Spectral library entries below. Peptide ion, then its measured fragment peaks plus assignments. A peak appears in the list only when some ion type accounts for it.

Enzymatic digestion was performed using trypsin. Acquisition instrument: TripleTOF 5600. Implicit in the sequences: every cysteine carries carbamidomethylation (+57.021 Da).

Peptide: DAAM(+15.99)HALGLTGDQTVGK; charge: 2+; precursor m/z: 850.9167
129.101 18 y1-18
187.071 26 b2
204.134 26 y2
258.110 35 b3
404.247 51 y4
726.319 62 b7
793.406 44 y16^2
805.406 62 y8
818.914 70 precursor-64^2
832.429 88 b9-64
896.418 53 b9
1088.601 100 y11
1159.625 53 y12
1169.522 35 b12
1296.703 36 y13
How sure: near certain, 99%